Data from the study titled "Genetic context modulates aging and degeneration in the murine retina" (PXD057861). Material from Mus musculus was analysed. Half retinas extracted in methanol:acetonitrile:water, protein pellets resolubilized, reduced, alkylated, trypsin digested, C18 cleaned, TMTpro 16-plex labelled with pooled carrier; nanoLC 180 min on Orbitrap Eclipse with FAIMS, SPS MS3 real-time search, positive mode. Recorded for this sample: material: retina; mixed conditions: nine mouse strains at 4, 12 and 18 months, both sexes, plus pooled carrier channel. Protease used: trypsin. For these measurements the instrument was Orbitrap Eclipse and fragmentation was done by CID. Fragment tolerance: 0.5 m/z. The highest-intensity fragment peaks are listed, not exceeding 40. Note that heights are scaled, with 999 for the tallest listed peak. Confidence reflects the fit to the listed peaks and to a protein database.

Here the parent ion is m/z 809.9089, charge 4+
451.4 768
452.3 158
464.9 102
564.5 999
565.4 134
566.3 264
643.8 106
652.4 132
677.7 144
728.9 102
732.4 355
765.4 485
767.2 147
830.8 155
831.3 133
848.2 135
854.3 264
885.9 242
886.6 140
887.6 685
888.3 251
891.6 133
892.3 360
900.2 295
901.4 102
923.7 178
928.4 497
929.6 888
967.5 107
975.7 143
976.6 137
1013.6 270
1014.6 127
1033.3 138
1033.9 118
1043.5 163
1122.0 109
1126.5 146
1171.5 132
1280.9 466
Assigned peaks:
- y1 +K(+304.21), 451.4
- y2 +L, 564.5
- y6, 976.6
- y10++, 732.4
- y16++, 1033.9
- b3 +(+304.21)-AFE, 652.4
- b4 +L, 765.4
- b5++ +Y, 464.9
- b6 +D, 1043.5
- b7 +Q, 1171.5
- b12++, 830.8
- b13++ +I, 887.6
- b20++, 1280.9
- b17-H2O++, 1122.0
- y1 13C, 452.3
- y2 13C, 565.4
Peptide call: (+304.21)-AFELYDQDGN(-17.03)GYIDENELDALLK(+304.21)
Assignment confidence: 60%
Other candidates: (+304.21)-AFELYDQ(-17.03)DGNGYIDENELDALLK(+304.21) (5%)
The doubt is over which residue is modified.
Precursor neutral mass: 3235.606 Da